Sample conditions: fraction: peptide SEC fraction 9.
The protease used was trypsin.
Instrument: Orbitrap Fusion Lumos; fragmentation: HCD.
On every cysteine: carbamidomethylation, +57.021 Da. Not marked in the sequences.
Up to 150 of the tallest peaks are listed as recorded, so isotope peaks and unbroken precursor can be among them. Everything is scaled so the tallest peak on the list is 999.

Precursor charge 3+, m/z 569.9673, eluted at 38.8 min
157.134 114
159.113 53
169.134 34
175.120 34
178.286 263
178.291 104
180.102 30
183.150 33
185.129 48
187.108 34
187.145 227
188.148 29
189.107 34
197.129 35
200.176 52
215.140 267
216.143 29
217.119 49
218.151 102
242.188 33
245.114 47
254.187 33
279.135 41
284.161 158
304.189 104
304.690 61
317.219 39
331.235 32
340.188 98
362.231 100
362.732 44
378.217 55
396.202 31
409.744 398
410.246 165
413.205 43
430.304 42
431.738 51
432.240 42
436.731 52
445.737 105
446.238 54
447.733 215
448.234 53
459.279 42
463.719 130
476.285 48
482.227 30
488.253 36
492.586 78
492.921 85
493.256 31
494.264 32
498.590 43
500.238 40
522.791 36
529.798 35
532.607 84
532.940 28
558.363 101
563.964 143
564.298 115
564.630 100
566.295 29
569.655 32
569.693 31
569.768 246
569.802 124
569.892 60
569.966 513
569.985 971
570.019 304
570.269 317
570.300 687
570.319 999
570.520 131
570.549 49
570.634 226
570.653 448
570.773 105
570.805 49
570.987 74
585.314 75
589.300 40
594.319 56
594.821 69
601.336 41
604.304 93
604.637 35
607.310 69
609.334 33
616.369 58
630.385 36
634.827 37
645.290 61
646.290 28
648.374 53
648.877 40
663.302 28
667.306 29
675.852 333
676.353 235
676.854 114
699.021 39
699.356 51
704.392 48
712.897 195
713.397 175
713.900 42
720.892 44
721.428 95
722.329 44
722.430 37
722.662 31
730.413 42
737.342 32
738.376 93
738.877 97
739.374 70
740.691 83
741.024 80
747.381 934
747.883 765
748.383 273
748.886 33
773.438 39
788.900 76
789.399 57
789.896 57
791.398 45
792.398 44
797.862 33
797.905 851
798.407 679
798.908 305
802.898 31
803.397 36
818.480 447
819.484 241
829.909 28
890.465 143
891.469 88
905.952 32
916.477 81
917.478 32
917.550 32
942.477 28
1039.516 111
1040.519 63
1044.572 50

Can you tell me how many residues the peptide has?
The peptide has 15 residues.

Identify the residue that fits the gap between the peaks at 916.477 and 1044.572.
The residue matching the gap of 128.095 is lysine (K), residue mass 128.095.

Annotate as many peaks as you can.
218.151 is y2 | 317.219 is y3 | 159.113 is y3²⁺ | 430.304 is y4 | 616.369 is y6 | 730.413 is y7 | 916.477 is y9 | 1044.572 is y10 | 522.791 is y10²⁺ | 594.319 is y11²⁺ | 675.852 is y12²⁺ | 747.381 is y13²⁺ | 498.590 is y13³⁺ | 797.905 is y14²⁺ | 215.140 is b2 | 585.314 is y11-H2O²⁺ | 738.376 is y13-H2O²⁺ | 788.900 is y14-H2O²⁺ | 197.129 is b2-H2O | 340.188 is b3-H2O | 187.145 is a2 | 563.964 is prec-H2O³⁺ | 569.966 is prec³⁺ | 217.119 is int TE(me)-CO | 245.114 is int TE(me) | 188.148 is a2 13C | 216.143 is b2 13C | 564.298 is prec-H2O³⁺ 13C | 564.630 is prec-H2O³⁺ 13C2 | 594.821 is y11²⁺ 13C | 676.353 is y12²⁺ 13C | 676.854 is y12²⁺ 13C2 | 738.877 is y13-H2O²⁺ 13C | 739.374 is y13-H2O²⁺ 13C2 | 747.883 is y13²⁺ 13C | 748.383 is y13²⁺ 13C2 | 748.886 is y13²⁺ 13C3 | 789.399 is y14-H2O²⁺ 13C | 789.896 is y14-H2O²⁺ 13C2 | 798.407 is y14²⁺ 13C | 798.908 is y14²⁺ 13C2 | 917.478 is y9 13C

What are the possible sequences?
ITE(me)YE(me)KDANGELVAK, probability 90%